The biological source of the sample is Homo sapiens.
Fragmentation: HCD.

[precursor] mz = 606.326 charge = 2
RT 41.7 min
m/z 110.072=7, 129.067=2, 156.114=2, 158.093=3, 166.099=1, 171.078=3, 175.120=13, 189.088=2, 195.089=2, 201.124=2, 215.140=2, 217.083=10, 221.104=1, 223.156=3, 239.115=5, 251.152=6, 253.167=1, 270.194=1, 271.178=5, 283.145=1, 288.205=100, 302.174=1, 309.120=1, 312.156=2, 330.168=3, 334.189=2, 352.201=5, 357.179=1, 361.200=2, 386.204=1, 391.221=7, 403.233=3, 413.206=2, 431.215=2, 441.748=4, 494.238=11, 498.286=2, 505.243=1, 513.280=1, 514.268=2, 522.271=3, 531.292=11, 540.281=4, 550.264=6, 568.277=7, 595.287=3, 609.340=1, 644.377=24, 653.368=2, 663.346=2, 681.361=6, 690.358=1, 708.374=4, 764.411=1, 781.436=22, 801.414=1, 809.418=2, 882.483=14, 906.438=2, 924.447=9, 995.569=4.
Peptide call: TDLTHLQDLR, probability 0.99
Molecular formula: C51H86N16O18; Cleavages seen: 8 of 9; Taxon: Homo sapiens
Labelled peaks: imm(H) = 110.07, y1-NH3 = 158.09, y1 = 175.12, a2 = 189.09, LT internal = 215.14, b2 = 217.08, TH-H2O internal = 221.10, HL-CO internal = 223.16, TH internal = 239.12, HL internal = 251.15, y2-H2O = 270.19, y2-NH3 = 271.18, y2 = 288.21, a3 = 302.17, b3-H2O = 312.16, b3 = 330.17, LTH-H2O internal = 334.19, LTH internal = 352.20, LQD internal = 357.18, y3-NH3 = 386.20, y6²⁺ = 391.22, y3 = 403.23, b4-H2O = 413.21, b4 = 431.22, y7²⁺ = 441.75, HLQD internal = 494.24, y8²⁺ = 498.29, y4-H2O = 513.28, y4-NH3 = 514.27, y4 = 531.29, a5 = 540.28, b5-H2O = 550.26, b5 = 568.28, y5 = 644.38, a6 = 653.37, b6-H2O = 663.35, b6 = 681.36, y6-NH3 = 764.41, y6 = 781.44, b7 = 809.42, y7 = 882.48, b8-H2O = 906.44, b8 = 924.45, y8 = 995.57